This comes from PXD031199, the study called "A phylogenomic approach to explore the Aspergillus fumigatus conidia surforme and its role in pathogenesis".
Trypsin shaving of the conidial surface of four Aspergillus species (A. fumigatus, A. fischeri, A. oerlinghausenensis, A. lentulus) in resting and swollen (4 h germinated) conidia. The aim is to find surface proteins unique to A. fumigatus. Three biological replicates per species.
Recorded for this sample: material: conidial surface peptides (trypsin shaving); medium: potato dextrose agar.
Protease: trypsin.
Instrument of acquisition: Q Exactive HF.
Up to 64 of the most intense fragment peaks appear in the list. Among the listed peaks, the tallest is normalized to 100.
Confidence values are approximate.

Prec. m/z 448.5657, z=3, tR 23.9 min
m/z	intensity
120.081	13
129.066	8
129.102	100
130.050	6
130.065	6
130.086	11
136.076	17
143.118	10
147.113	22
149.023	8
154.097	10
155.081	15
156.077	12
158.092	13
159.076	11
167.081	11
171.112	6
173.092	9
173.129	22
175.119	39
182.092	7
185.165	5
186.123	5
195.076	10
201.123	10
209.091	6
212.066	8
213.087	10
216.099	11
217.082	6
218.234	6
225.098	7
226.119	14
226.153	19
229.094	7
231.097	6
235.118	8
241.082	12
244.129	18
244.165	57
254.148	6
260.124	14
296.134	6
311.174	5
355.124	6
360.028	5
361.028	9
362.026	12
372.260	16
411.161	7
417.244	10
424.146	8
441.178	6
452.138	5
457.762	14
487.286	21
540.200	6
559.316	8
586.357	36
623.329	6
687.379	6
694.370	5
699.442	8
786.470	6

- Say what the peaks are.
  147.113	y1
244.165	y2
372.260	y3
487.286	y4
586.357	y5
699.442	y6
786.470	y7
129.102	y1-H2O
130.086	y1-NH3
226.153	y2-H2O
241.082	b2-H2O
355.124	b3-H2O
540.200	b5-H2O
231.097	a2

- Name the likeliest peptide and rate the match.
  {"EENNASIVDKPK": "99%"}